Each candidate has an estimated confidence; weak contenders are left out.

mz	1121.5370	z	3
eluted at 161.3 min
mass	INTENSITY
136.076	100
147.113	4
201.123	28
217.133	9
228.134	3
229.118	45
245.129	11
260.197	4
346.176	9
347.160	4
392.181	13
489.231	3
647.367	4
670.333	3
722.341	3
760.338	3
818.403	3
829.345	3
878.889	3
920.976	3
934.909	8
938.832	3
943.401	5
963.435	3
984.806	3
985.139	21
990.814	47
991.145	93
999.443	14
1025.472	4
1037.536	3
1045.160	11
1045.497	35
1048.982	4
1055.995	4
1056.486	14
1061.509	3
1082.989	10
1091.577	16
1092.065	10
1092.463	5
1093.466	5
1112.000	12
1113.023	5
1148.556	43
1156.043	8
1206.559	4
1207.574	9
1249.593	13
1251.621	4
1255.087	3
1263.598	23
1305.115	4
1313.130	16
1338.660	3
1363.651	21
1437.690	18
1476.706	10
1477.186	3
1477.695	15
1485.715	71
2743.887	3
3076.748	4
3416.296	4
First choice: DLYPFTVNTSNQGSRDDLSTNGGFQSQTAIK via the M+1 peak (probable)
Modified residues: none; Molecular formula: C143H221N41O53; Intensity explained: 71%; Backbone bonds with an ion: 14 of 30; Observed mass: 3361.589 Da (M+1 peak)
Labelled peaks:
y1 147.113
y2 260.197
y6 647.367
y12 1251.621
y13 1338.660
y22(2+) 1156.043
y23(2+) 1206.559
y24(2+) 1263.598
y25(2+) 1313.130
y26(2+) 1363.651
y28(2+) 1485.715
y28(3+) 990.814
y29(3+) 1045.160
b2 229.118
b3 392.181
b4 489.231
b13 1437.690
b19(2+) 1055.995
y24-NH3(2+) 1255.087
y28-H2O(2+) 1476.706
y28-NH3(2+) 1477.186
b7-H2O 818.403
a2 201.123
int PF-CO 217.133
int PF 245.129
int PFT 346.176
imm. Y 136.076
y28(3+) iso1 991.145
y29(3+) iso1 1045.497
y28-NH3(2+) iso1 1477.695

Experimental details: The sample is from Homo sapiens. Sample details: material: cells; strain: 143B.TK- and its rho0 derivative (mixed); method: SILAC labelling, Q Exactive; silac mix: rho0 cells versus parental 143B.TK- cells. Protein digestion was performed with trypsin. Precursor fragmentation: HCD.